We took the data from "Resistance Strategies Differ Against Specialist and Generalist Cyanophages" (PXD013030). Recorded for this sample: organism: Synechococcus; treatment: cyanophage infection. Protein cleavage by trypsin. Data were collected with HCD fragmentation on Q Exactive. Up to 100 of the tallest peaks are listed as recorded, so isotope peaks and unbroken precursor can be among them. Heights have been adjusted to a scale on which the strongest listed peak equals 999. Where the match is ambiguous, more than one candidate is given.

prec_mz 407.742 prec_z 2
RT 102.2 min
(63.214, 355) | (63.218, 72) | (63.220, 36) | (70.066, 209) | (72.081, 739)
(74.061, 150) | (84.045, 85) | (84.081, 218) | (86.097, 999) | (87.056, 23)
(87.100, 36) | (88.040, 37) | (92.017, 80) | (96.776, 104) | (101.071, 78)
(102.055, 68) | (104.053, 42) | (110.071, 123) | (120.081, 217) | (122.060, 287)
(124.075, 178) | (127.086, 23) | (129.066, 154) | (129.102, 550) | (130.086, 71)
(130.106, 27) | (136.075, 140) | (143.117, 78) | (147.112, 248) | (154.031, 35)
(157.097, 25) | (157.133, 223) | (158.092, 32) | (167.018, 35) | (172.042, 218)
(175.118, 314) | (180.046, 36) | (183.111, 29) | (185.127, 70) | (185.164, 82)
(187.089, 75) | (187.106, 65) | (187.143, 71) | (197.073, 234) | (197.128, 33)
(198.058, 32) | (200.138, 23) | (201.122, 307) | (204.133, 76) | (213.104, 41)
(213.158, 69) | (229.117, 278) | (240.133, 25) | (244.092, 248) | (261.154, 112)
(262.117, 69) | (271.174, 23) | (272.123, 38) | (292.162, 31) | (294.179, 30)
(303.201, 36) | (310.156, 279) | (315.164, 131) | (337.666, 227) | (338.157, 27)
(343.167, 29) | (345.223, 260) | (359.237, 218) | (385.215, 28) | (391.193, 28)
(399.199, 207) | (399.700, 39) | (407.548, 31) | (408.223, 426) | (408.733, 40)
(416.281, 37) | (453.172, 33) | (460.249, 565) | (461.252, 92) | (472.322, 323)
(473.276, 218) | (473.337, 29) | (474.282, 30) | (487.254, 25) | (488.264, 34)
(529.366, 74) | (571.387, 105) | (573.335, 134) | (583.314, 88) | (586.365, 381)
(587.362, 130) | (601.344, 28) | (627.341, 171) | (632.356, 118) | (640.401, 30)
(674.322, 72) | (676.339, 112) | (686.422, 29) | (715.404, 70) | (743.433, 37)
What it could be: {"AGDVIAIR": "95%"}
Modifications: none
Elemental formula: C35H63N11O11
Theoretical neutral mass: 813.4709 Da
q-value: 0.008
What each peak is:
mz,ion
175.118,y1
359.237,y3
472.322,y4
571.387,y5
686.422,y6
743.433,y7
129.066,b2
244.092,b3
343.167,b4
158.092,y1-NH3
271.174,y2-NH3
101.071,a2
315.164,a4
272.123,int(GDV)
72.081,immonium V
86.097,immonium L/I
88.040,immonium D
87.100,immonium L/I M+1